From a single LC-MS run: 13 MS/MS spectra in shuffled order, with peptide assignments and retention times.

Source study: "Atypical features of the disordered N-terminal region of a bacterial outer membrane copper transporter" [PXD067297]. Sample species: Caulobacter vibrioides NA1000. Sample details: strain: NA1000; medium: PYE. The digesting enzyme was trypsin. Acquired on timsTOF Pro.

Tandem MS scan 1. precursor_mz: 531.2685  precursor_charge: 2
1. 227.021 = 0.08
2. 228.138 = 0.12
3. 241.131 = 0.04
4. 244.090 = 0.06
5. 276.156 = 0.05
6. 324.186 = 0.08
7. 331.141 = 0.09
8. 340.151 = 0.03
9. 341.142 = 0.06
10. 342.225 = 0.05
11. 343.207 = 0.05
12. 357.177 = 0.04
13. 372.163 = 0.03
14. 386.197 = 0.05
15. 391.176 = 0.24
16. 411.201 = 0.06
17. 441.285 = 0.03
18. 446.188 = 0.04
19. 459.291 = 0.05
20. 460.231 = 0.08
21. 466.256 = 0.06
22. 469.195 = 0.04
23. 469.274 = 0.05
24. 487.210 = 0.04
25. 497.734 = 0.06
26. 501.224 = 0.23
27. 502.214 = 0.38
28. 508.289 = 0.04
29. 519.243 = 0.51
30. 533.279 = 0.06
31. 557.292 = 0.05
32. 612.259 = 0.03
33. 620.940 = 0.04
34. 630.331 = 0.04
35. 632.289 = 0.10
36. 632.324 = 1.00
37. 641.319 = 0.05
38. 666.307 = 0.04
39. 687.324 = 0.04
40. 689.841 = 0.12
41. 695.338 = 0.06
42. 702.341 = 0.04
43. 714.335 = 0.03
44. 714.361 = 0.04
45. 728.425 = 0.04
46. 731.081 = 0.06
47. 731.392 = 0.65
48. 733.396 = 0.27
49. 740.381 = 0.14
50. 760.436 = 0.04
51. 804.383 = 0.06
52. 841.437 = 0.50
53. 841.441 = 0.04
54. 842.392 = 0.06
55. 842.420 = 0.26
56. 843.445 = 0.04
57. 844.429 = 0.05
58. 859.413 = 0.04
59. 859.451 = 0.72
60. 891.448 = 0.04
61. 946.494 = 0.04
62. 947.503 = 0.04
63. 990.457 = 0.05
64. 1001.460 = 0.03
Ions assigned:
* 244.090 = int(QD)
* 276.156 = y2
* 331.141 = b3
* 357.177 = int(IQD)
* 391.176 = y3
* 469.274 = int(QVIQ)
* 501.224 = y4-H2O
* 502.214 = y4-NH3
* 519.243 = y4
* 632.324 = y5
* 714.361 = y6-NH3
* 731.392 = y6
* 841.441 = y7-H2O
* 842.420 = y7-NH3
* 859.451 = y7
Putative peptide: AMQVIQDEK
Confidence in the match: almost certain
Recorded at 18.6 min

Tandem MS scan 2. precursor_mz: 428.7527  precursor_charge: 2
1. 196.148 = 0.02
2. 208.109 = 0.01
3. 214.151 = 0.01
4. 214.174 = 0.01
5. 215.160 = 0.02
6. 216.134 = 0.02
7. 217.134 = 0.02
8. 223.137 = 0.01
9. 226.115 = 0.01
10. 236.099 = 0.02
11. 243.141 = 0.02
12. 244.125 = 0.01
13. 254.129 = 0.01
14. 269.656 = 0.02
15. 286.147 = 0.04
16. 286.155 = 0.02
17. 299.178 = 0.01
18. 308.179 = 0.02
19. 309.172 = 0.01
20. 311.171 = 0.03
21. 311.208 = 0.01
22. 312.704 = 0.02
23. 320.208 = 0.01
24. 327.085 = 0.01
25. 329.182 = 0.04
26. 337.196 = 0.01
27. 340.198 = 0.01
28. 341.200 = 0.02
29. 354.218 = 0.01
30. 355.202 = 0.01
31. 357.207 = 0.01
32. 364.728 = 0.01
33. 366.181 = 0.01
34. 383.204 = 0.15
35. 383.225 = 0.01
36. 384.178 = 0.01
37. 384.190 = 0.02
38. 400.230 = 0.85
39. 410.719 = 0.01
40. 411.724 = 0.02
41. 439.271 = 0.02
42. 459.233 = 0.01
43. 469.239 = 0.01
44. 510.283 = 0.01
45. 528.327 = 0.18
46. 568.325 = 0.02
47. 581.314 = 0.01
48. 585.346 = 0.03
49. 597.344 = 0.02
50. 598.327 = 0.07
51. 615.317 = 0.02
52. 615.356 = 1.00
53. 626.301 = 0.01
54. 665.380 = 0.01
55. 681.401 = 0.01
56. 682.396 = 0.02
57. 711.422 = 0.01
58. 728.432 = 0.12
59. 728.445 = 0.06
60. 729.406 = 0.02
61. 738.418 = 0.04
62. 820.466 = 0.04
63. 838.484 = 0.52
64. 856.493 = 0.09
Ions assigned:
* 214.151 = a2
* 216.134 = int(SK)
* 286.147 = y2-NH3
* 299.178 = y5-H2O++
* 308.179 = y5++
* 311.171 = b3-H2O
* 329.182 = b3
* 364.728 = y6++
* 383.204 = y3-NH3
* 400.230 = y3
* 439.271 = b4-H2O
* 528.327 = y4
* 597.344 = y5-H2O
* 598.327 = y5-NH3
* 615.356 = y5
* 682.396 = b6
* 711.422 = y6-NH3
* 728.445 = y6
Putative peptide: QLSKPQR
Confidence in the match: almost certain
Recorded at 7.0 min

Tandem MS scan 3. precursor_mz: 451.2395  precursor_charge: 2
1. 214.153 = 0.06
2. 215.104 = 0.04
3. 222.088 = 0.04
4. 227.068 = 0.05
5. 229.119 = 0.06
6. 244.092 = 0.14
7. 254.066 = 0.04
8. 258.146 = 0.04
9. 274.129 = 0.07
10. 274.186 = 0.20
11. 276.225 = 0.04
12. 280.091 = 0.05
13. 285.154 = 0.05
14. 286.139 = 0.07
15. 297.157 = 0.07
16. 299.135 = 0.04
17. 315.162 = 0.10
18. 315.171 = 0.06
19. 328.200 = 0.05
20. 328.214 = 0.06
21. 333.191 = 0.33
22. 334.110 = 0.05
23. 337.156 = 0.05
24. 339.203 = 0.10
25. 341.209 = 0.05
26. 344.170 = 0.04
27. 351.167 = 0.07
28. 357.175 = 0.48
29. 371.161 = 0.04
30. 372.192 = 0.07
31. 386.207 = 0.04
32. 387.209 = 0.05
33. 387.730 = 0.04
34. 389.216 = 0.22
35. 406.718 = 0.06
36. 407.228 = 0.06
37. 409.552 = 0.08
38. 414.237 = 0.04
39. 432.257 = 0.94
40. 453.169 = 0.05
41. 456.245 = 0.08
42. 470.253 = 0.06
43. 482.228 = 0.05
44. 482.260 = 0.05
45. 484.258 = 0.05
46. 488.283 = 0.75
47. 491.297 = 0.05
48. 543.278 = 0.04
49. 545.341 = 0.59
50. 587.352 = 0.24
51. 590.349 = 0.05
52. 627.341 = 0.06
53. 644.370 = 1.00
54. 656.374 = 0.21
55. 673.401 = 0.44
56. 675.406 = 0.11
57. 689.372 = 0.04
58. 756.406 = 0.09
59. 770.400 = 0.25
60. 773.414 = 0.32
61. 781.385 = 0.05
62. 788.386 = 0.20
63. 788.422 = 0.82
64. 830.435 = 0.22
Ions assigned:
* 244.092 = int(GEG)
* 274.186 = y2
* 286.139 = int(EGV)
* 372.192 = y3-NH3
* 387.209 = y7++
* 389.216 = y3
* 406.718 = y8-H2O++
* 488.283 = y4
* 587.352 = y5
* 627.341 = y6-NH3
* 644.370 = y6
* 773.414 = y7
* 830.435 = y8
Putative peptide: AGEGVVDVR
Confidence in the match: almost certain
Probably co-isolated: IDQIVASR (2+, m/z 451.26): b2 229.119, b3 357.175, y4 432.257, y5 545.341, y6 673.401, y7 788.422
Recorded at 18.3 min

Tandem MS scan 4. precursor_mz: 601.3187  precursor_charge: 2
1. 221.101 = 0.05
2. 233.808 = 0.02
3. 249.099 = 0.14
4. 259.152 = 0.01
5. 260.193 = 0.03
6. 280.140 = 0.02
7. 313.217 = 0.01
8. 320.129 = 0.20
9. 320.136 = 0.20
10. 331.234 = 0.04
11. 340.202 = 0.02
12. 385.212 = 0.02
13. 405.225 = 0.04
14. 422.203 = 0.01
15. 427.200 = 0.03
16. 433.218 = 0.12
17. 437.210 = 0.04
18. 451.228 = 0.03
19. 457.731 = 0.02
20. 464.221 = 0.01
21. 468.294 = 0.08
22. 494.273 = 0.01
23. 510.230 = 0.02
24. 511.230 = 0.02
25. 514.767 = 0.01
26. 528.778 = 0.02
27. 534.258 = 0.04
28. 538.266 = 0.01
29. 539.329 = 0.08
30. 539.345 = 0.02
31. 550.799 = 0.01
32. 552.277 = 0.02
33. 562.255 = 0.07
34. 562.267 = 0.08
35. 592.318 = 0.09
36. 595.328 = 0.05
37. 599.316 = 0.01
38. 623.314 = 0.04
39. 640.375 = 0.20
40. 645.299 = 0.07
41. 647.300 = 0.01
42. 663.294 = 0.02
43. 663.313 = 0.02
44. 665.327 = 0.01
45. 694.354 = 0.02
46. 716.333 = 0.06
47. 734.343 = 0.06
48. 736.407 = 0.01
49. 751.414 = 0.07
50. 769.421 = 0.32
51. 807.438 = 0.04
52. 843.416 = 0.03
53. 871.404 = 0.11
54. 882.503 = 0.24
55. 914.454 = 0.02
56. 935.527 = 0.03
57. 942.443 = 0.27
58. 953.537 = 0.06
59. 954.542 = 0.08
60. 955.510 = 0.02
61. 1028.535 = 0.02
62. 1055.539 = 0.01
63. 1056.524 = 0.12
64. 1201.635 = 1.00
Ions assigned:
* 221.101 = a2
* 249.099 = b2
* 260.193 = y2
* 280.140 = int(AHA)
* 320.136 = b3
* 331.234 = y3
* 385.212 = y7++
* 405.225 = a4
* 427.200 = b8-H2O++
* 433.218 = b4
* 451.228 = int(HALE)
* 468.294 = y4
* 539.329 = y5
* 562.267 = b5
* 592.318 = prec-H2O++
* 640.375 = y6
* 645.299 = b6-H2O
* 663.313 = b6
* 716.333 = b7-H2O
* 734.343 = b7
* 751.414 = y7-H2O
* 769.421 = y7
* 871.404 = b8
* 882.503 = y8
* 935.527 = y9-H2O
* 942.443 = b9
* 953.537 = y9
* 1055.539 = b10
* 1201.635 = prec
Putative peptide: [-17.0265]-QHALETAHALK
Confidence in the match: almost certain
Recorded at 18.4 min

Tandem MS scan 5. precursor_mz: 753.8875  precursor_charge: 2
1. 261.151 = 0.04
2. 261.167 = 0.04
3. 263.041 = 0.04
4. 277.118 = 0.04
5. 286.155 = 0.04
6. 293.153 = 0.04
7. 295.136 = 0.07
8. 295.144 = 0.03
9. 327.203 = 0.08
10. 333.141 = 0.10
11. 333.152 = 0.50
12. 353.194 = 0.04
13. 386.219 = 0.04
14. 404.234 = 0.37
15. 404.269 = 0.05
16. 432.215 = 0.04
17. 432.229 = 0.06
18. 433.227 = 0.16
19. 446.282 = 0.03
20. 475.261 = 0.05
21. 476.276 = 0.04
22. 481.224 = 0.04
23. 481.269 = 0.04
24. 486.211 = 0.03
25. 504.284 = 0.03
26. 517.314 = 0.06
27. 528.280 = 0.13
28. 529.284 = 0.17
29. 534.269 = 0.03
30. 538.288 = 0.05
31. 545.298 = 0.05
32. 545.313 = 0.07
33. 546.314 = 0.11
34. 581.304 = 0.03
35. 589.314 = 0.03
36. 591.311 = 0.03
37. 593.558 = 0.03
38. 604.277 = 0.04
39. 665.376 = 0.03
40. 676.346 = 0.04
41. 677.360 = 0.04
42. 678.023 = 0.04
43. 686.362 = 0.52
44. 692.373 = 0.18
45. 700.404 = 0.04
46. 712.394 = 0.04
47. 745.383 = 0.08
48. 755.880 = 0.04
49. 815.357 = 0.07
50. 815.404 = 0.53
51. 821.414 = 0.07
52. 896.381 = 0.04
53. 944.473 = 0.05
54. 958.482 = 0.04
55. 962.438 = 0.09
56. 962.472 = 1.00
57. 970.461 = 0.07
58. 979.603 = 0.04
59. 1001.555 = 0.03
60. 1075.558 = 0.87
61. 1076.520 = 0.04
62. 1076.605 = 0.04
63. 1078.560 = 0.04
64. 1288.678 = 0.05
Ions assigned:
* 277.118 = int(FE)
* 327.203 = int(NVL)
* 333.152 = b3
* 432.229 = b4
* 517.314 = a5
* 528.280 = b5-NH3
* 529.284 = y8-H2O++
* 538.288 = y8++
* 545.313 = b5
* 589.314 = y4
* 686.362 = y5
* 692.373 = b6
* 745.383 = prec-NH3++
* 815.404 = y6
* 821.414 = b7
* 944.473 = y7-H2O
* 962.472 = y7
* 1075.558 = y8
* 1288.678 = y10
Putative peptide: FANVLFEPLWDR
Confidence in the match: almost certain
Recorded at 55.0 min

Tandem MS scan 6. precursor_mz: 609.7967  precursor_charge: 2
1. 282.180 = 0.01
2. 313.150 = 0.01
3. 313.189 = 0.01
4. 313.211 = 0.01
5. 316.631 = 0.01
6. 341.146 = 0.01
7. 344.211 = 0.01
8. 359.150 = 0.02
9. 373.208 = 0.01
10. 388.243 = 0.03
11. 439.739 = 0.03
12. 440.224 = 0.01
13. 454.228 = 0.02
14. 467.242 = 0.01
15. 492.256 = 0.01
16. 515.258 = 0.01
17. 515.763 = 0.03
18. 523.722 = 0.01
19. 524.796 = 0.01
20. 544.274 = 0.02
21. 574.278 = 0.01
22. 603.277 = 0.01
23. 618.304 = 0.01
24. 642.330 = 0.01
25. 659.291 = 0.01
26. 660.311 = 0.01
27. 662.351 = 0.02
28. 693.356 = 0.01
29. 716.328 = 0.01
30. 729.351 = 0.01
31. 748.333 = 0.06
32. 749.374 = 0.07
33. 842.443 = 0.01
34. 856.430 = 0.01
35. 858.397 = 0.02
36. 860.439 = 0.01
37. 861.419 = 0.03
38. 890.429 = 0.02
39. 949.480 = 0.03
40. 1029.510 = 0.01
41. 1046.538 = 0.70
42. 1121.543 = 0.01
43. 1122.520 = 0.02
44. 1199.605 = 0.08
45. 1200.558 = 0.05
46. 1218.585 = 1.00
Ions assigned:
* 282.180 = int(PAL)
* 313.150 = a4
* 313.211 = y2-H2O
* 341.146 = b4
* 388.243 = y3
* 454.228 = b5
* 515.258 = y9-NH3++
* 544.274 = int(PALFD)
* 618.304 = y5
* 716.328 = b7
* 748.333 = y6-NH3
* 860.439 = y7-H2O
* 861.419 = y7-NH3
* 949.480 = y8
* 1029.510 = y9-NH3
* 1046.538 = y9
* 1218.585 = prec
Putative peptide: GDPALFDDGRR
Confidence in the match: almost certain
Recorded at 21.5 min

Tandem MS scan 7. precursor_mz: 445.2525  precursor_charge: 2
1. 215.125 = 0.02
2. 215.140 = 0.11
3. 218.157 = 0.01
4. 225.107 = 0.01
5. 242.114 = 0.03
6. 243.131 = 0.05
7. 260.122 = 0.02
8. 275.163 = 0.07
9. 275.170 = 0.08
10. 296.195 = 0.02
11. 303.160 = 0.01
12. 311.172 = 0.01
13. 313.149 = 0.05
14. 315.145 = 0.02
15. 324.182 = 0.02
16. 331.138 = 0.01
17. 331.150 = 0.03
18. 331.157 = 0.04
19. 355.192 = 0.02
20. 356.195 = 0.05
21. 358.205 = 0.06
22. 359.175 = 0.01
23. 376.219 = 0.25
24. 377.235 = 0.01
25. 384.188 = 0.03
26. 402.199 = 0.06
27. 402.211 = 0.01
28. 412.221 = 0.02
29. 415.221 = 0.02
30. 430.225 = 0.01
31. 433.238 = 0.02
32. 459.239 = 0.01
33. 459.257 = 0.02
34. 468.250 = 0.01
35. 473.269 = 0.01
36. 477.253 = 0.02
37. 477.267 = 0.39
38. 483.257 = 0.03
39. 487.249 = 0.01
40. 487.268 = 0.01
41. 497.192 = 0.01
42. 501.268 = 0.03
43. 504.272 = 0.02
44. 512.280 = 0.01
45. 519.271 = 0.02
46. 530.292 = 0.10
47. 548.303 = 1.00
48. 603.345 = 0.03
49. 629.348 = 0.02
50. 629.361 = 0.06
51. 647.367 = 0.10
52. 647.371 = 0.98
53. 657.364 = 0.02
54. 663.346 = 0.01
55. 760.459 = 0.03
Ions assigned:
* 215.140 = a2
* 242.114 = int(TTG-H2O)
* 243.131 = b2
* 260.122 = int(TTG)
* 275.170 = y3
* 358.205 = y4-H2O
* 376.219 = y4
* 459.257 = y5-H2O
* 477.267 = y5
* 530.292 = y6-H2O
* 548.303 = y6
* 629.361 = y7-H2O
* 647.371 = y7
* 760.459 = y8
Putative peptide: EIVATTGAK
Confidence in the match: almost certain
Recorded at 13.8 min

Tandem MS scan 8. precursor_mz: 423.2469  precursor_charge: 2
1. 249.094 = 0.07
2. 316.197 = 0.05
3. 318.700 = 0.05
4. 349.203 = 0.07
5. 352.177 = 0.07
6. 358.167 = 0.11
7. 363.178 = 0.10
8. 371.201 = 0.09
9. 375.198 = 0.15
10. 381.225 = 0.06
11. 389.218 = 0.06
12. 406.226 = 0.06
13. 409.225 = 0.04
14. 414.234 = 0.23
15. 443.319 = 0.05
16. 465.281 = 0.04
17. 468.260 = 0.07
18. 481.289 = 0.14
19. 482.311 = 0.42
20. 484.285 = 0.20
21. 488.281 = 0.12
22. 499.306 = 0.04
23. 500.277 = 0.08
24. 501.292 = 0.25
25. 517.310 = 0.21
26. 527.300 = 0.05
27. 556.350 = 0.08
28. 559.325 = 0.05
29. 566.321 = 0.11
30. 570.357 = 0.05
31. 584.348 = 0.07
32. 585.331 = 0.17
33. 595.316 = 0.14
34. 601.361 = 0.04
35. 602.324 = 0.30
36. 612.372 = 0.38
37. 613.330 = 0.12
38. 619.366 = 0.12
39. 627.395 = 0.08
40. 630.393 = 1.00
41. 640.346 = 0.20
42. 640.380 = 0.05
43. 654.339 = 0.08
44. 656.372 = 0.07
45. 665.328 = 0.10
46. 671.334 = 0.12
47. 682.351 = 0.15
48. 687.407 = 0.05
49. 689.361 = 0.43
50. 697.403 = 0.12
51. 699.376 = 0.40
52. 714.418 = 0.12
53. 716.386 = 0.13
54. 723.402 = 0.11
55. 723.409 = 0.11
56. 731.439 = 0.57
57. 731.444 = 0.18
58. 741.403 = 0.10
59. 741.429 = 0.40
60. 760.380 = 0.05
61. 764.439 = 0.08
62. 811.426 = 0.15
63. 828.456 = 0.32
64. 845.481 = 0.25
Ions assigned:
* 371.201 = int(RVD)
* 414.234 = prec-H2O++
* 468.260 = b4-NH3
* 484.285 = int(LRVD)
* 500.277 = y4-NH3
* 517.310 = y4
* 584.348 = b5
* 612.372 = y5-H2O
* 630.393 = y5
* 682.351 = b6-NH3
* 699.376 = b6
* 714.418 = y6-NH3
* 731.439 = y6
* 845.481 = prec
Putative peptide: NTLRVDK
Confidence in the match: almost certain
Recorded at 10.0 min

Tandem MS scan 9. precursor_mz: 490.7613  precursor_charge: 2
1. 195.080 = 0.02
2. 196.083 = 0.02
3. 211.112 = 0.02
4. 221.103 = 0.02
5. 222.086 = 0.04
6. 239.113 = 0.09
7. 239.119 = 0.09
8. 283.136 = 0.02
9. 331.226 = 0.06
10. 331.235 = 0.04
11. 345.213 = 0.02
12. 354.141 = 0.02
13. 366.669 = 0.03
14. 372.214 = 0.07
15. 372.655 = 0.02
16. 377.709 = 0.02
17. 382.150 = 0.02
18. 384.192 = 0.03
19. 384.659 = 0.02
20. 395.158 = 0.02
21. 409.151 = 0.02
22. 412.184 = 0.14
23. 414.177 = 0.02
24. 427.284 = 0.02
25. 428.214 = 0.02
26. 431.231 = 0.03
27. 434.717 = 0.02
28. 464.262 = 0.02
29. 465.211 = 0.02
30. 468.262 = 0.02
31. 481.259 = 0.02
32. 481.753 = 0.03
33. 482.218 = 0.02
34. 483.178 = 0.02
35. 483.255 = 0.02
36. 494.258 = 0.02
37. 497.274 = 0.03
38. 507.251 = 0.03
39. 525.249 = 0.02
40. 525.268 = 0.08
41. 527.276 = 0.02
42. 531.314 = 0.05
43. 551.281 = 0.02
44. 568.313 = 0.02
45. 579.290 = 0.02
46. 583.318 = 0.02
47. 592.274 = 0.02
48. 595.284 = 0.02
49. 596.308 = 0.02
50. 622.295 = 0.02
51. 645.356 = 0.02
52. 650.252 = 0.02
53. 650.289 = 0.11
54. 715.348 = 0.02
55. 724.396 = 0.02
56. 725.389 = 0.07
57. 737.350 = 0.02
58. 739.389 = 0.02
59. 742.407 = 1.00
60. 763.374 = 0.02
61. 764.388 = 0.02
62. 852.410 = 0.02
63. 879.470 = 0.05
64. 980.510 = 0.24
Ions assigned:
* 221.103 = b2-H2O
* 239.113 = b2
* 331.235 = y3
* 412.184 = int(PNAE)
* 428.214 = int(NAEI)
* 431.231 = y8-H2O++
* 481.753 = prec-H2O++
* 525.268 = int(PNAEI)
* 531.314 = y5
* 596.308 = int(PNAEIA)
* 622.295 = a6
* 645.356 = y6
* 650.289 = b6
* 724.396 = y7-H2O
* 725.389 = y7-NH3
* 742.407 = y7
* 763.374 = b7
* 879.470 = y8
* 980.510 = prec
Putative peptide: THPNAEIAK
Confidence in the match: almost certain
Recorded at 9.7 min

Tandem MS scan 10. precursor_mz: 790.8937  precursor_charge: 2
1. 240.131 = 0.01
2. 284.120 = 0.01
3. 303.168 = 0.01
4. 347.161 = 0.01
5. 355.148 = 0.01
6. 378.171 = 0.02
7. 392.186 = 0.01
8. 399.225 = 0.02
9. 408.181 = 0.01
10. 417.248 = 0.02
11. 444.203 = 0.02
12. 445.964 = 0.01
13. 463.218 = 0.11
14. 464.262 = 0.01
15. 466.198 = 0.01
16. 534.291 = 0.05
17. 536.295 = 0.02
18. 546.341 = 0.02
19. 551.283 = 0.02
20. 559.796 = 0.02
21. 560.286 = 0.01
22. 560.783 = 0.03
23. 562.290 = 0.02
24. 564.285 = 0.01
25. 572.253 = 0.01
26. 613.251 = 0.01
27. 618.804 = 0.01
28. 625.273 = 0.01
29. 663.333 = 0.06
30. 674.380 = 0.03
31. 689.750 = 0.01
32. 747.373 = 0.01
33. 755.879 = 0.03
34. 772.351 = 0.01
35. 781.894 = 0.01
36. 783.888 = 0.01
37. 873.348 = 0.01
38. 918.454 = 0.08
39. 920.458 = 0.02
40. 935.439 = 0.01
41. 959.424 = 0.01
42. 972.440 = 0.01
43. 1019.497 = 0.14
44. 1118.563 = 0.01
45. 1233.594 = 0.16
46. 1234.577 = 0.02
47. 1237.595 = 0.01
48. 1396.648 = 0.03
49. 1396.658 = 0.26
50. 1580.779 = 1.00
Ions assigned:
* 417.248 = y5
* 463.218 = b4
* 534.291 = a5
* 551.283 = y11-NH3++
* 559.796 = y11++
* 562.290 = b5
* 663.333 = b6
* 674.380 = y7
* 781.894 = prec-H2O++
* 918.454 = y9
* 1019.497 = y10
* 1118.563 = y11
* 1233.594 = y12
* 1396.658 = y13
* 1580.779 = prec
Putative peptide: ALYDVTEDEKAAGAK
Confidence in the match: almost certain
Recorded at 23.3 min

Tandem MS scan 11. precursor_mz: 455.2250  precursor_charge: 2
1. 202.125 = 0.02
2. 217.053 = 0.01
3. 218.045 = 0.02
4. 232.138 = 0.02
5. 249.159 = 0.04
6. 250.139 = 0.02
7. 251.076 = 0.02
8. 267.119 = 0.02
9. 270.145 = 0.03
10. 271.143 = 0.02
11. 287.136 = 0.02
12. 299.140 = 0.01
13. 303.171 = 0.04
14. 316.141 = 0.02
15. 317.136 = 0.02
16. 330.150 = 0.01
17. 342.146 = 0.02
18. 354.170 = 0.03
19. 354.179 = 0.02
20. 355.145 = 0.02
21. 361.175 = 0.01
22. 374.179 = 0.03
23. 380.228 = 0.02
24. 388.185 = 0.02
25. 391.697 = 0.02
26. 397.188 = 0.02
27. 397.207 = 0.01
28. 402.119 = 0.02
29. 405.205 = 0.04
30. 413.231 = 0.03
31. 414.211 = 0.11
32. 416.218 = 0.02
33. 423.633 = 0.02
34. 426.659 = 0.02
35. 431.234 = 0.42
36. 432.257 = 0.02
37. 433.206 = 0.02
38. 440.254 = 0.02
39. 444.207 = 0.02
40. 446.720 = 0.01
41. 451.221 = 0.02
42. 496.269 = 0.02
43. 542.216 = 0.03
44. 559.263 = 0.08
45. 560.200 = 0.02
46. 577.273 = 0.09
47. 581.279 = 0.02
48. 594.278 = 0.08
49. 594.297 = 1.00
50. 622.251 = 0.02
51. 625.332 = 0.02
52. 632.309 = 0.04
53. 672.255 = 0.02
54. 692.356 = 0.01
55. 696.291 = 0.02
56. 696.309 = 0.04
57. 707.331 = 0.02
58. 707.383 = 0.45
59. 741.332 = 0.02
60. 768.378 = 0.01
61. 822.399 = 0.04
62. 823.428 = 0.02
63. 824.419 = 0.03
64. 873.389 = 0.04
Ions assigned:
* 232.138 = y2
* 414.211 = y4-NH3
* 431.234 = y4
* 446.720 = prec-NH3++
* 577.273 = y5-NH3
* 594.297 = y5
* 707.383 = y6
* 822.399 = y7
Putative peptide: SDLYQAGR
Confidence in the match: almost certain
Recorded at 14.5 min

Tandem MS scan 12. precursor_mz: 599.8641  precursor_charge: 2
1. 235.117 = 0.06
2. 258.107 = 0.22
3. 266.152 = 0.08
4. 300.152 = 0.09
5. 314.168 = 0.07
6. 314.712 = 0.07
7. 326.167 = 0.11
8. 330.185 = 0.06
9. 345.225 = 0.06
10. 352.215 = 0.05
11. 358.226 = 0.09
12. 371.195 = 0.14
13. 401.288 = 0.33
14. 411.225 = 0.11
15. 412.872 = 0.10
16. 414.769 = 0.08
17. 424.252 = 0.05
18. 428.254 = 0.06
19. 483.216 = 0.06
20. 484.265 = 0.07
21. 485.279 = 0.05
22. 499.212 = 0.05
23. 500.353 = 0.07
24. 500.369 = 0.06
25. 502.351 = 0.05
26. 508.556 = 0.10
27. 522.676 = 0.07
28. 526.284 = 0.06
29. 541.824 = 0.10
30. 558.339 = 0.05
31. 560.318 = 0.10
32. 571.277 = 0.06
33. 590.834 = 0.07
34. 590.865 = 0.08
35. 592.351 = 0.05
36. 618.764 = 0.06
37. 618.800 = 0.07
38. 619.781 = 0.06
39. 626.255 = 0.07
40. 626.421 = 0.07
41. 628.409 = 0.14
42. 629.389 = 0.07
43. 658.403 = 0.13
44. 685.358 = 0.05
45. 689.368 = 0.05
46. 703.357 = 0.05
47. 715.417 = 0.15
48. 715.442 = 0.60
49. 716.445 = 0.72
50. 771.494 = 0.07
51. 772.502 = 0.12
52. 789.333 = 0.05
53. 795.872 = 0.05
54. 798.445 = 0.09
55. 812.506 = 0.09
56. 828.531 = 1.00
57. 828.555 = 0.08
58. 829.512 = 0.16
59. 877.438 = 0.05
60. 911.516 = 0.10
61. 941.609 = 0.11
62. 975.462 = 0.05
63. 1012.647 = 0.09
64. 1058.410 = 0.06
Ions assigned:
* 258.107 = b3
* 314.712 = y5++
* 358.226 = y6++
* 371.195 = b4
* 401.288 = y3
* 414.769 = y7++
* 500.353 = y4
* 590.865 = prec-H2O++
* 628.409 = y5
* 715.442 = y6
* 798.445 = b8
* 828.531 = y7
* 911.516 = b9
* 941.609 = y8
* 1012.647 = y9
Putative peptide: DAALLSQVLLR
Confidence in the match: almost certain
Recorded at 49.7 min

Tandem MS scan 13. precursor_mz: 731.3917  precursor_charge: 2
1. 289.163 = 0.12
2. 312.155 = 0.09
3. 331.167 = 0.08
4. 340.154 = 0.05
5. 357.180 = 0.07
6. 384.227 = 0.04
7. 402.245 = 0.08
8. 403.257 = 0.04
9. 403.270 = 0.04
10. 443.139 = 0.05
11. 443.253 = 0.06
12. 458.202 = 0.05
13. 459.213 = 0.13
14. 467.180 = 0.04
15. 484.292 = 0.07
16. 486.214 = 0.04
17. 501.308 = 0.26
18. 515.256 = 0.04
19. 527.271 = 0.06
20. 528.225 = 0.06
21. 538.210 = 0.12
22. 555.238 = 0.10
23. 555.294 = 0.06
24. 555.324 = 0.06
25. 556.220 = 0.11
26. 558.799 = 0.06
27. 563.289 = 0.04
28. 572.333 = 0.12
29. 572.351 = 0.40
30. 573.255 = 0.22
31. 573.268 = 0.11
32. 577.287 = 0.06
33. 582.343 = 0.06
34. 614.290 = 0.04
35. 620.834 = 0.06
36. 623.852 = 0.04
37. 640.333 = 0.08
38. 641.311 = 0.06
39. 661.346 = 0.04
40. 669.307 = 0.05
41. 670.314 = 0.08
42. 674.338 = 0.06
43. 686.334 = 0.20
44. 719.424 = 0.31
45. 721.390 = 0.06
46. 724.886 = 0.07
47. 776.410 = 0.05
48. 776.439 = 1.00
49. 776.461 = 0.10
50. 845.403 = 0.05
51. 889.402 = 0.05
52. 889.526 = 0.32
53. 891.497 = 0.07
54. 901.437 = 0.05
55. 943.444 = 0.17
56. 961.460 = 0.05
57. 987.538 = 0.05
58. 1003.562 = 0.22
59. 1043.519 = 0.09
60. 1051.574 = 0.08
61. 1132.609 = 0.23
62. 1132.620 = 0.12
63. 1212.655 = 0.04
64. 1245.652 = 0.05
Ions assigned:
* 289.163 = y2
* 312.155 = b3-H2O
* 402.245 = y3
* 459.213 = b4
* 484.292 = y4-NH3
* 501.308 = y4
* 555.238 = b5-H2O
* 555.324 = y5-NH3
* 556.220 = b5-NH3
* 572.351 = y5
* 573.255 = b5
* 669.307 = b6-NH3
* 686.334 = b6
* 719.424 = y6
* 776.439 = y7
* 889.526 = y8
* 943.444 = b9-H2O
* 961.460 = b9
* 1003.562 = y9
* 1132.609 = y10
Putative peptide: DTLENLGFAVLNR
Confidence in the match: almost certain
Recorded at 49.7 min